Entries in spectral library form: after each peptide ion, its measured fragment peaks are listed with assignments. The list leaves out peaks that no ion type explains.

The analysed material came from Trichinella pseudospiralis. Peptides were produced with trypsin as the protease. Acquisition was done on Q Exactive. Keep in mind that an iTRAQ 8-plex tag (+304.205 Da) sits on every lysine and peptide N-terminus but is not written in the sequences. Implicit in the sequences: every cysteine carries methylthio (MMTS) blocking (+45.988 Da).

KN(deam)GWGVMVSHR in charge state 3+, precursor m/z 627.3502
	110.071[69] "imm. H"
	112.087[9] "imm. R-NH3"
	158.092[8] "y1-NH3"
	159.091[9] "imm. W"
	175.119[59] "y1"
	295.150[9] "y2-NH3"
	305.209[34] "whole tag"
	312.175[8] "y2"
	369.255[34] "b1^2+"
	399.211[10] "y3"
	426.770[100] "b2^2+"
	455.281[8] "b3^2+"
	548.329[18] "b4^2+"
	629.316[13] "y5"
	691.885[8] "b7^2+"
	785.406[10] "y7"
	1011.479[9] "y9-NH3"
	1028.504[60] "y9"
	1143.532[18] "y10"
Reliability: high, 99%